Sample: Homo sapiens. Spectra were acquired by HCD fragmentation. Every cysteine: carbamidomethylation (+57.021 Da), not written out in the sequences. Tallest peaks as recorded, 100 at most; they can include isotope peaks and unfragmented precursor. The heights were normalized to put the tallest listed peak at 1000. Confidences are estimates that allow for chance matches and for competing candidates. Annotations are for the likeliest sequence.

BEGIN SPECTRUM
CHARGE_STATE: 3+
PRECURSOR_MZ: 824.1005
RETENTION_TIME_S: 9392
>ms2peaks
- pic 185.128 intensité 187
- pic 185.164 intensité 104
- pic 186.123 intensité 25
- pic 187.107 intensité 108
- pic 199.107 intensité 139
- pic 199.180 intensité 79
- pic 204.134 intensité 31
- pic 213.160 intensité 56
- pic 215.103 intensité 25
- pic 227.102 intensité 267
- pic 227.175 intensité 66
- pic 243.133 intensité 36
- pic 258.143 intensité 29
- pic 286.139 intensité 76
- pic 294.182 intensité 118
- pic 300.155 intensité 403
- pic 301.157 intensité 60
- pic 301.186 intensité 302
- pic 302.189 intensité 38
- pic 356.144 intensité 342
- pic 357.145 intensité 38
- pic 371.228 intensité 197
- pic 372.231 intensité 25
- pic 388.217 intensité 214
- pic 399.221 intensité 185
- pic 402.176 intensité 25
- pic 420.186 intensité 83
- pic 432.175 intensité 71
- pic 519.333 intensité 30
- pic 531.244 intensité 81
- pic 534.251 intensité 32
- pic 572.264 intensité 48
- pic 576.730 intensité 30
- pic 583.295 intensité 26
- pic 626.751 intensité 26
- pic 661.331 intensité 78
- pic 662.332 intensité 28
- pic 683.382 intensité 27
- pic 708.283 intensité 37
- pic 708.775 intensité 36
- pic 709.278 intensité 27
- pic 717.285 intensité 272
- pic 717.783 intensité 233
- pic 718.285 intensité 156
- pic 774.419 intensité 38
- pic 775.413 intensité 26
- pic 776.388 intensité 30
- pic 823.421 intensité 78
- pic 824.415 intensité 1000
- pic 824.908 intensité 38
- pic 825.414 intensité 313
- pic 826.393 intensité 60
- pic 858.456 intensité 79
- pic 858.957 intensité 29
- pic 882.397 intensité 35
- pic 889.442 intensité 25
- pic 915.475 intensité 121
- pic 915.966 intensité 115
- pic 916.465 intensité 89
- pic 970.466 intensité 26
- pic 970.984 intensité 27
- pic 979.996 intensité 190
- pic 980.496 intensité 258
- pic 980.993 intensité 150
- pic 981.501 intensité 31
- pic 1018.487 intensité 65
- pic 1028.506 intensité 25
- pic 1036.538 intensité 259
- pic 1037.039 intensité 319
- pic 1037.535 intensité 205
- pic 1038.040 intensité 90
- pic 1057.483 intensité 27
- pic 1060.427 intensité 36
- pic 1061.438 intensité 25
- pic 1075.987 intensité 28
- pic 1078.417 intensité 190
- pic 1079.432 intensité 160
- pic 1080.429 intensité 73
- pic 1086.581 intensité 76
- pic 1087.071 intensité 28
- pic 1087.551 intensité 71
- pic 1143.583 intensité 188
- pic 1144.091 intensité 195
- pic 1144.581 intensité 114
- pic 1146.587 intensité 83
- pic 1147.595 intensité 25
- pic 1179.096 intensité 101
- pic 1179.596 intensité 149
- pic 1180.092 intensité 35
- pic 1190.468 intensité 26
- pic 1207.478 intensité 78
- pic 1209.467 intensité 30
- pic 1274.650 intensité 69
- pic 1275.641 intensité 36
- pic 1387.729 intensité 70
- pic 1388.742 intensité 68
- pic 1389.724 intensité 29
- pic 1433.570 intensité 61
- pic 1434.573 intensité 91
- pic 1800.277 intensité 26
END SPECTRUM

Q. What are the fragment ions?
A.
  204.134 y2 +GK
  301.186 y3 +P
  388.217 y4 +S
  661.331 y6 +CI
  774.419 y7 +L
  889.442 y8 +D
  1018.487 y9 +E
  1146.587 y10 +K
  1274.650 y11 +Q
  1387.729 y12 +I
  858.456 y15++ +SQI
  915.475 y16++ +N
  979.996 y17++ +E
  1036.538 y18++ +I
  1143.583 y20++ +DV
  1179.096 y21++ +A
  185.128 b2 +IA
  300.155 b3 +D
  399.221 b4 +V
  970.466 b9
  186.123 y2-H2O
  187.107 y2-NH3
  970.984 y17-H2O++
  371.228 a4
  185.164 VI-CO internal
  199.180 II-CO internal
  213.160 VI internal
  215.103 DV internal
  227.175 II internal
  243.133 IE internal
  258.143 KE internal
  286.139 ADV internal
  301.157 b3 isotope
  302.189 y3 isotope
  372.231 a4 isotope
  662.332 y6 isotope
  858.957 y15++ isotope
  980.496 y17++ isotope
  980.993 y17++ 2nd isotope
  981.501 y17++ 3rd isotope
  1037.039 y18++ isotope
  1037.535 y18++ 2nd isotope
  1038.040 y18++ 3rd isotope
  1144.091 y20++ isotope
  1147.595 y10 isotope
  1179.596 y21++ isotope
  1180.092 y21++ 2nd isotope
  1388.742 y12 isotope

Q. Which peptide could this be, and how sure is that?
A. IADVIENSQIIQKEDLCISPGK
Posterior probability: 0.99
Next best: none